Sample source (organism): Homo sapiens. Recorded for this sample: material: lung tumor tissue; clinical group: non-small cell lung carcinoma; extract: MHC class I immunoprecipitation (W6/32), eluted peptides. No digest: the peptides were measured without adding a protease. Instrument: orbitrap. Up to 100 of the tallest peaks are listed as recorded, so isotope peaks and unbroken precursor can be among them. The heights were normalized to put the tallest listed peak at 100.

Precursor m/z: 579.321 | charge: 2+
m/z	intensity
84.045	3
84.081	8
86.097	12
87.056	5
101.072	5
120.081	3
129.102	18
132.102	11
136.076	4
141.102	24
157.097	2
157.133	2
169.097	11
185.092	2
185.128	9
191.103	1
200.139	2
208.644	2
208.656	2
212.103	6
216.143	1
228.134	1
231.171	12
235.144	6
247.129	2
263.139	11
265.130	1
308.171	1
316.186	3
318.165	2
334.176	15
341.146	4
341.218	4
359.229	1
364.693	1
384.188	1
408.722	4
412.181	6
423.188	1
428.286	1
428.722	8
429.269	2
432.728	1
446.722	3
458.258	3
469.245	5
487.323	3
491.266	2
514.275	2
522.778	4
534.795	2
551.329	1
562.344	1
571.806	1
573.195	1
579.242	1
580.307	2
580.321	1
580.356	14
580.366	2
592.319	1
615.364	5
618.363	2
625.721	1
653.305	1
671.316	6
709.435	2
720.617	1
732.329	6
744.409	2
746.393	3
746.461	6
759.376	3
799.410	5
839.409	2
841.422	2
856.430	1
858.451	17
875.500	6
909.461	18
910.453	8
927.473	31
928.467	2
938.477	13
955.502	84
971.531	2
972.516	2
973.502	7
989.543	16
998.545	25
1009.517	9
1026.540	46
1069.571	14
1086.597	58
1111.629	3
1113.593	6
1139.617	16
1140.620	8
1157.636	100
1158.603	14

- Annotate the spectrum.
  y1 at 132.102, y2 at 231.171, y3 at 359.229, y4 at 487.323, y5 at 618.363, y6 at 746.461, y7 at 875.500, y8 at 989.543, y9 at 1086.597, b2 at 169.097, b4 at 412.181, b6 at 671.316, b7 at 799.410, b8 at 927.473, b9 at 1026.540, y3-H2O at 341.218, y8-H2O at 971.531, y8-NH3 at 972.516, y9-NH3 at 1069.571, y9-H2O++ at 534.795, b3-H2O at 265.130, b6-H2O at 653.305, b8-H2O at 909.461, b9-NH3 at 1009.517, a2 at 141.102, a4 at 384.188, a9 at 998.545, precursor at 1157.636, int PNE at 341.146, immonium E-H2O at 84.045, immonium K-NH3 at 84.081, immonium L/I at 86.097, immonium N at 87.056, immonium Q at 101.072

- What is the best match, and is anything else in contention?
  1. APNEKMKQVL 0.99

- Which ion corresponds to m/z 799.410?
  Peak at m/z 799.410, assigned b7: the first 7 residues (APNEKMK), charge 1+.

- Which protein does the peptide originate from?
  Cilia- and flagella-associated protein 298 (CFAP298, P57076), residues 103 to 112.

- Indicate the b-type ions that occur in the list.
  b2, b4, b6, b7, b8 and b9.